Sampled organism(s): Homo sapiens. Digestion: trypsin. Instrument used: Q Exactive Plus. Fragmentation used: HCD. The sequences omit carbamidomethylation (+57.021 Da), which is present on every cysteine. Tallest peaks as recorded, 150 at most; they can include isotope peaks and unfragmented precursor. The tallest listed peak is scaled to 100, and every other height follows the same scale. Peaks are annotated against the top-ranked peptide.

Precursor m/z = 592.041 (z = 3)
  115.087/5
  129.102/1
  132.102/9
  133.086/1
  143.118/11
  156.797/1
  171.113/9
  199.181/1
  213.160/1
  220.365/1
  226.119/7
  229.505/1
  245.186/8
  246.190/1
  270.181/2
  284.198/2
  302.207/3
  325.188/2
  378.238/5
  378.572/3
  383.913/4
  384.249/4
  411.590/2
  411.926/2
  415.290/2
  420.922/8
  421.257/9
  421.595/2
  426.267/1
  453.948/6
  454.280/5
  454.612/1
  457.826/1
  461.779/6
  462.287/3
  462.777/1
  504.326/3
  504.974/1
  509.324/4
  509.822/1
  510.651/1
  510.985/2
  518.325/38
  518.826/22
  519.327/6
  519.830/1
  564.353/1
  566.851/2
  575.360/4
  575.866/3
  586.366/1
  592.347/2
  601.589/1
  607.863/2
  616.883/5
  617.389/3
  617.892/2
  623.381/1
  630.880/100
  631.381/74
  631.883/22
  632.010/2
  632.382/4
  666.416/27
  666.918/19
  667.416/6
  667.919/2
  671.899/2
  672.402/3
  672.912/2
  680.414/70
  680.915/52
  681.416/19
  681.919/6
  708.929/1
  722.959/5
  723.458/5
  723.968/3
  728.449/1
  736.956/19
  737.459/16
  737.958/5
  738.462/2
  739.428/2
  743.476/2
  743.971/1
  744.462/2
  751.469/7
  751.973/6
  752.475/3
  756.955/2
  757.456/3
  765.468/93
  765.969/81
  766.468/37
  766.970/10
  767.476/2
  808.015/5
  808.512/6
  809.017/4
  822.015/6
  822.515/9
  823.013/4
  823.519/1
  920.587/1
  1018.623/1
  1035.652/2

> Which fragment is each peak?
y1+ +I: 132.102
y2+ +L: 245.186
y3+ +G: 302.207
y4+ +L: 415.290
b7++: 426.267
b8++ +A: 461.779
b9+ +L: 1035.652
b9++: 518.325
b10++ +P: 566.851
b11++ +Q: 630.880
b12++ +V: 680.414
b13++ +L: 736.956
b14++ +G: 765.468
b15++ +L: 822.015
y3-H2O+: 284.198
b9-NH3+: 1018.623
b9-H2O++: 509.324
b12-NH3++: 671.899
b13-NH3++: 728.449
b14-NH3++: 756.955
p-NH3+++: 586.366
int(LG-CO): 143.118
int(LG): 171.113
int(VL): 213.160
int(PQ): 226.119
int(VLG): 270.181
int(PQV): 325.188
int(RPLS): 454.280
y2+ isotope: 246.190
b9-H2O++ isotope: 509.822
b9++ isotope: 518.826
b9++ 2nd isotope: 519.327
b9++ 3rd isotope: 519.830
b11++ isotope: 631.381
b11++ 2nd isotope: 631.883
b11++ 3rd isotope: 632.382
b12-NH3++ isotope: 672.402
b12++ isotope: 680.915
b12++ 2nd isotope: 681.416
b12++ 3rd isotope: 681.919
b13++ isotope: 737.459
b13++ 2nd isotope: 737.958
b13++ 3rd isotope: 738.462
b14-NH3++ isotope: 757.456
b14++ isotope: 765.969
b14++ 2nd isotope: 766.468
b14++ 3rd isotope: 766.970
b15++ isotope: 822.515
b15++ 2nd isotope: 823.013
b15++ 3rd isotope: 823.519

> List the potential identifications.
RRPLSQLALPQVLGLI 99%